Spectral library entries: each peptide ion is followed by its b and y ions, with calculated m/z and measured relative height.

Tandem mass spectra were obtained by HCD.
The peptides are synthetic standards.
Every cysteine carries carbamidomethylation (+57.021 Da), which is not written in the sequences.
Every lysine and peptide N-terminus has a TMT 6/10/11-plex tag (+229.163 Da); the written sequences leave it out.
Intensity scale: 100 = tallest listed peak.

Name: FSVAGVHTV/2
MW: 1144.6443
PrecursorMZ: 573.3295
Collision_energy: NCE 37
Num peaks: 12
110.071 100 imm(H)
118.086 1 y1
219.134 7 y2
356.193 13 y3
377.239 6 b1
455.261 7 y4
464.271 25 b2
514.790 16 b8^2
563.339 15 b3
634.376 15 b4
691.398 93 b5
790.466 80 b6

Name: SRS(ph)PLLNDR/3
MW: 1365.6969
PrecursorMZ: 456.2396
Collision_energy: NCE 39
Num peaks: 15
175.119 100 y1
237.155 84 b2^2
290.146 8 y2
317.202 21 b1
320.654 37 b3^2
364.208 3 y6^2
404.189 29 y3
425.723 6 b5^2
473.303 4 b2
482.265 2 b6^2
517.273 57 y4
539.286 4 b7^2
596.800 2 b8^2
630.357 19 y5
727.410 71 y6

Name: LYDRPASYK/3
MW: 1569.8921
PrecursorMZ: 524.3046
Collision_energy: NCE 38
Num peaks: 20
270.173 3 y2^2
343.254 43 b1
376.276 73 y1
389.226 96 b4^2
397.734 15 y5^2
437.753 2 b5^2
473.271 6 b6^2
475.785 100 y6^2
506.318 39 b2
516.787 6 b7^2
533.298 5 y7^2
539.339 56 y2
598.319 6 b8^2
614.830 31 y8^2
621.345 80 b3
626.371 77 y3
697.408 30 y4
777.446 7 b4
794.461 77 y5
1195.631 2 b8

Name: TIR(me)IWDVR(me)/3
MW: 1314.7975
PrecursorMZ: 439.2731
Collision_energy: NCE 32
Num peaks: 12
189.135 11 y1
288.203 85 y2
307.713 4 b3^2
331.218 3 b1
403.230 4 y3
444.302 5 b2
457.295 2 b5^2
493.301 2 y7^2
514.808 100 b6^2
564.342 3 b7^2
589.309 7 y4
702.393 3 y5

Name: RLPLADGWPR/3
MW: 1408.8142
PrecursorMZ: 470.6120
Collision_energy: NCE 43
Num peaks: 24
175.119 36 y1
193.639 49 b1^2
250.181 4 b2^2
272.172 34 y2
298.708 10 b3^2
355.250 10 b4^2
386.271 16 b1
390.768 7 b5^2
448.282 63 b6^2
458.251 5 y3
476.793 34 b7^2
499.355 3 b2
515.273 100 y4
569.832 5 b8^2
596.408 1 b3
630.299 23 y5
701.337 28 y6
709.492 2 b4
780.529 2 b5
814.421 9 y7
895.556 8 b6
911.473 11 y8
952.578 13 b7
1024.557 2 y9

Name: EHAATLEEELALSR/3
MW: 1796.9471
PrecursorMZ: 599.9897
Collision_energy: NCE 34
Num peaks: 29
175.119 18 y1
248.639 57 b2^2
262.151 25 y2
284.158 100 b3^2
319.677 91 b4^2
359.213 18 b1
370.200 100 b5^2
375.235 36 y3
426.742 18 b6^2
446.272 75 y4
491.264 45 b7^2
496.272 66 b2
555.785 36 b8^2
559.356 64 y5
567.309 41 b3
620.306 32 b9^2
638.346 50 b4
676.848 2 b10^2
688.399 73 y6
739.394 39 b5
817.441 80 y7
852.478 11 b6
946.484 84 y8
981.520 7 b7
1059.568 23 y9
1110.563 2 b8
1160.616 18 y10
1231.653 5 y11
1239.605 2 b9